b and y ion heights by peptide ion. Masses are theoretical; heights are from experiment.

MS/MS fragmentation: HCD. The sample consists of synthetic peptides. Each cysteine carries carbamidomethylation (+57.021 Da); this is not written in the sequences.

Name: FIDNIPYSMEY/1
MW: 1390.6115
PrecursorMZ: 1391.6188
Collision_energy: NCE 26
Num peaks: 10
490.23 100 b4
529.20 20 y4
603.31 150 b5
700.37 10 b6
789.31 999 y6
863.43 30 b7
902.40 30 y7
950.46 40 b8
1081.50 40 b9
1210.54 60 b10

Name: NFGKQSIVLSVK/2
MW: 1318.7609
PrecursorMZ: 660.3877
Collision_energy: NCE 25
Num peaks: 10
147.11 500 y1
262.12 500 b2
333.21 500 y3
446.30 250 y4
529.83 999 y10++
545.37 250 y5
603.37 749 y11++
745.48 500 y7
873.54 999 y8
1058.66 749 y10

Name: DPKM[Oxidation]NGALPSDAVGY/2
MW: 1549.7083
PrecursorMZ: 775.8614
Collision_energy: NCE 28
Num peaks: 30
182.08 210 y1
213.09 20 b2
239.10 350 y2
338.17 160 y3
341.18 60 b3
365.66 10 b7++
409.21 30 y4
422.21 40 b8++
470.73 30 b9++
488.22 40 b4
514.25 50 b10++
524.24 20 y5
571.76 390 b11++
602.26 40 b5
607.28 689 b12++
611.27 10 y6
656.81 220 b13++
659.28 30 b6
685.32 80 b14++
708.32 869 y7
718.35 20 y14++
730.32 200 b7
821.40 110 y8
843.40 999 b8
940.46 20 b9
1027.49 50 b10
1142.51 40 b11
1213.55 190 b12
1312.62 50 b13
1369.64 20 b14

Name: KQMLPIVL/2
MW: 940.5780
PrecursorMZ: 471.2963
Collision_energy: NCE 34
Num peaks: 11
132.10 549 y1
231.17 470 y2
251.15 20 b4++
257.16 30 b2
299.67 190 b5++
388.20 80 b3
441.31 40 y4
501.29 699 b4
598.34 210 b5
711.42 999 b6
810.49 160 b7

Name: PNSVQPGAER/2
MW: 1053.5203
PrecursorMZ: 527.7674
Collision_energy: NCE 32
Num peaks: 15
175.12 400 y1
212.10 350 b2
265.14 10 y5++
299.14 270 b3
304.16 20 y2
375.20 10 y3
398.20 100 b4
432.22 60 y4
479.24 20 y9++
526.26 100 b5
529.27 999 y5
657.33 490 y6
756.40 150 y7
843.43 410 y8
957.47 290 y9

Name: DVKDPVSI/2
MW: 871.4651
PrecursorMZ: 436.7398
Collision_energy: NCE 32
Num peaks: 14
132.10 929 y1
215.10 90 b2
219.13 999 y2
229.62 10 b4++
278.14 20 b5++
343.20 180 b3
371.19 40 b7++
415.26 70 y4
458.22 679 b4
530.28 30 y5
555.28 310 b5
654.35 290 b6
658.38 210 y6
741.38 110 b7